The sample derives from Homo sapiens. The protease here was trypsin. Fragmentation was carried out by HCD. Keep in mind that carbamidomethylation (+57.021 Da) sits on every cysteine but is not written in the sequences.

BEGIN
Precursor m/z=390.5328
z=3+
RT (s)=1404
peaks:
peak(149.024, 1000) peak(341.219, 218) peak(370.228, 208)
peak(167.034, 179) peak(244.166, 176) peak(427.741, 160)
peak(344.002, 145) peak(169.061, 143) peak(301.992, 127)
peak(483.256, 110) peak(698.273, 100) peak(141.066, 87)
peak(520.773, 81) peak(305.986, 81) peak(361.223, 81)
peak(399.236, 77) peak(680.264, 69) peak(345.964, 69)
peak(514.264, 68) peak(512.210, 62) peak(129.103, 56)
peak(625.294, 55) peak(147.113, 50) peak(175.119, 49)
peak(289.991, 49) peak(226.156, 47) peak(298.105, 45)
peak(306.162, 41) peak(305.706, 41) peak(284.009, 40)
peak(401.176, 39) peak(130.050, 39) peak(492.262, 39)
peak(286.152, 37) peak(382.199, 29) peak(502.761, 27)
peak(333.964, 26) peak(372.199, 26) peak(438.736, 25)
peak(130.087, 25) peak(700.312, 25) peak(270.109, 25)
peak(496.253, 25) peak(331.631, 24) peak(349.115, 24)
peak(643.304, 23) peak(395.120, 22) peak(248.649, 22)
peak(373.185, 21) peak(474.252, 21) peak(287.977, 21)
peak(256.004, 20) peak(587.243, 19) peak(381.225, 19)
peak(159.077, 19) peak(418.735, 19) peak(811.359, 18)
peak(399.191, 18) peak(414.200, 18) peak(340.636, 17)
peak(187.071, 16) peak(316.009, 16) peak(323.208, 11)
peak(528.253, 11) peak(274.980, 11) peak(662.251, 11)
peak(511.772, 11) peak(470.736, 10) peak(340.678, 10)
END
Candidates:
1. EGEDERLPPK - 0.99
Mods: none | Elemental formula: C49H80N14O19 | Intensity explained: 41% | Bonds covered: 8 of 9 | Order not fixed by the main ion series: R6-L7
Fragment assignments: {"147.11": "y1 +K", "244.17": "y2 +P", "341.22": "y3 +P", "305.71": "y5^2 +RL", "370.23": "y6^2 +E", "427.74": "y7^2 +D", "492.26": "y8^2 +E", "520.77": "y9^2 +G", "187.07": "b2 +EG", "129.10": "y1-H2O", "130.09": "y1-NH3", "226.16": "y2-H2O", "323.21": "y3-H2O", "361.22": "y6-H2O^2", "418.74": "y7-H2O^2", "483.26": "y8-H2O^2", "511.77": "y9-H2O^2", "169.06": "b2-H2O", "298.11": "b3-H2O", "698.27": "b6-H2O", "811.36": "b7-H2O", "159.08": "a2", "381.23": "int(ERL-H2O)", "399.24": "int(ERL)", "401.18": "int(DER)", "514.26": "int(DERL)"}